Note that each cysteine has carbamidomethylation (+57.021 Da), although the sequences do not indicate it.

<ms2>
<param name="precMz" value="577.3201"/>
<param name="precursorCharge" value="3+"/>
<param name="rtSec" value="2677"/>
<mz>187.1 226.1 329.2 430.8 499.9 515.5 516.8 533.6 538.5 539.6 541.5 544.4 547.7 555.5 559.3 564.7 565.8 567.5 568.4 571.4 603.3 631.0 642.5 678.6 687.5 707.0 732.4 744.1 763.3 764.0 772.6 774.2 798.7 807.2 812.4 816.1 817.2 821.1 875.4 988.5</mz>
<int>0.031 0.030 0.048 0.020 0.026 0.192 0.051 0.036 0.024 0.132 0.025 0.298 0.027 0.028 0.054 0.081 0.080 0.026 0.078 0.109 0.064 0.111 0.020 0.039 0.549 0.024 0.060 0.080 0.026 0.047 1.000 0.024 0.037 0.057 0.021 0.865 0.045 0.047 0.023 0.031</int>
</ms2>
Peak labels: 603.3: y5 | 732.4: y6 +E | 631.0: y10++ | 687.5: y11++ +L | 744.1: y12++ +I | 772.6: y13++ +G | 515.5: y13+++ | 816.1: y14++ +S | 544.4: y14+++ | 187.1: b2 +VS | 499.9: b9++ | 707.0: b12++ +EER | 226.1: b3-H2O | 571.4: p-H2O+++
Peptide matches: {"VSGILDREKEERVSL": "very high, 99%"}
Monoisotopic mass: 1728.9370 Da; Share of listed intensity explained: 75%; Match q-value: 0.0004; From protein: Protocadherin Fat 4 (FAT4, Q6V0I7); Observed mass: 1728.938 Da; Order not fixed by the main ion series: D6-K9, E11-R12, V13-L15

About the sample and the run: The biological source of the sample is Homo sapiens. Experimental condition: method: Orbitrap Fusion Lumos, chymotrypsin digest, CID. Proteins were digested with chymotrypsin. Ion dissociation was performed by CID. The fragment scans are low resolution (about ±0.5 m/z).